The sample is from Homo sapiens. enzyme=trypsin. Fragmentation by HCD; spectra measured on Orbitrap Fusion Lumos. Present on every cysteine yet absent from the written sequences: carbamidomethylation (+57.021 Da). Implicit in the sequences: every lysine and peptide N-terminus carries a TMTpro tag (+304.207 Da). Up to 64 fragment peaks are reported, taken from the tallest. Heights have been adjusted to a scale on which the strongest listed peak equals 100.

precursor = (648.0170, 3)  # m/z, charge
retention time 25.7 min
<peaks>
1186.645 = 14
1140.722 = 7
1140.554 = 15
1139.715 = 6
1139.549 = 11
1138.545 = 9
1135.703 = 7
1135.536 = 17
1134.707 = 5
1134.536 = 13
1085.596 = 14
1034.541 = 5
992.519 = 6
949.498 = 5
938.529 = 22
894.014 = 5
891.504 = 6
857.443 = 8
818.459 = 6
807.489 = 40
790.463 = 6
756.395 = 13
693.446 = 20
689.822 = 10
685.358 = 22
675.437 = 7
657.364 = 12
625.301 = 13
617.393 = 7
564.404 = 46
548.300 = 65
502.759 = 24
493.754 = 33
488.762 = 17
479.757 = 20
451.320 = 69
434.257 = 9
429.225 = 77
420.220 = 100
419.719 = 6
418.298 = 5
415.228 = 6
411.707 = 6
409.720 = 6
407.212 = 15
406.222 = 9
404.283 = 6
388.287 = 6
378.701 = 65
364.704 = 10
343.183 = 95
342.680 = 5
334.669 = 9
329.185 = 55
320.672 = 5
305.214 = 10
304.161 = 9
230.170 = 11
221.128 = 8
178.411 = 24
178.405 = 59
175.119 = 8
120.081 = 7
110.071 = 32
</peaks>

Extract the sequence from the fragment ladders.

Since the precursor at m/z 648.0170 has charge 3+, its neutral mass is 1941.029 Da.

y series | from C-terminus | start H2O + H+ (19.018):
y1 451.320: +432.302 = K(+304.21)
y2 564.404: +113.084 = L/I
y3 693.446: +129.042 = E
y4 807.489: +114.043 = N
y5 938.529: +131.040 = M
y6 1085.596: +147.067 = F
y7 1186.645: +101.049 = T
The last y ion falls 755.39 short of MH+, which corresponds to an unassigned stretch

Stepping through the b ions from the N-terminus, beginning from a proton (1.007):
b1 434.257: +433.250 = E with the terminal +304.21
b2 548.300: +114.043 = N
b3 685.358: +137.058 = H
b4 756.395: +71.037 = A
b5 857.443: +101.048 = T

matched_peptide = ENHATFMNELK; calculated_mass = 1941.028 Da. Telling L from I takes more than these masses.

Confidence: confident
Marked peaks: immonium H (110.07), immonium F (120.08), tag ion (305.21), b3-NH3^2 (334.67), b3^2 (343.18), b4^2 (378.70), b5-H2O^2 (420.22), b5^2 (429.23), b1 (434.26), y1 (451.32), b6-H2O^2 (493.75), b6^2 (502.76), b2 (548.30), y2 (564.40), b8^2 (625.30), a3 (657.36), y3-H2O (675.44), b3 (685.36), b9^2 (689.82), y3 (693.45), b4 (756.40), y4-NH3 (790.46), y4 (807.49), b5 (857.44), y5 (938.53), y6 (1085.60), y7 (1186.65)